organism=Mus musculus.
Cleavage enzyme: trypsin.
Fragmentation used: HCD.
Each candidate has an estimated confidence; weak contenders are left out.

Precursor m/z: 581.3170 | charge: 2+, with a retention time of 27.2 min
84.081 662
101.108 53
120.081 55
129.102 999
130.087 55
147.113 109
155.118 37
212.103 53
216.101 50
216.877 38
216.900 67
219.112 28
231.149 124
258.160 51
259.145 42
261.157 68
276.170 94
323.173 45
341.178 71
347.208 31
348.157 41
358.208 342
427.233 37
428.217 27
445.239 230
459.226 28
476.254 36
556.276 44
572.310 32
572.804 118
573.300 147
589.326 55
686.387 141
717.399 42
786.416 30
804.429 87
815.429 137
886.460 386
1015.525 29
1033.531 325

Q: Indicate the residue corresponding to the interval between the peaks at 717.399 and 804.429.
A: The observed gap, 87.030, agrees with the residue mass of serine (S), 87.032.

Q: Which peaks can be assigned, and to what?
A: 129.102 y1-H2O, 84.081 Imm-K-NH3, 886.460 y8, 358.208 y3, 1033.531 y9, 445.239 y4, 573.300 y5, 686.387 y6, 815.429 y7, 572.804 parent-NH3^2, 147.113 y1, 276.170 b2, 804.429 b7, 341.178 y3-NH3, 261.157 y2, 130.087 y1-NH3, 120.081 Imm-F, 589.326 b5, 212.103 int(PN), 101.108 a1, 258.160 b2-H2O, 556.276 y5-NH3, 259.145 b2-NH3, 717.399 b6, 348.157 int(FAE), 427.233 y4-H2O, 476.254 b4, 572.310 parent-H2O^2, 347.208 b3, 786.416 b7-H2O, 1015.525 b9, 219.112 int(FA), 459.226 b4-NH3, 428.217 y4-NH3

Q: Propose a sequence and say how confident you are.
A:
- KFAELQSPNK (confidence 0.99)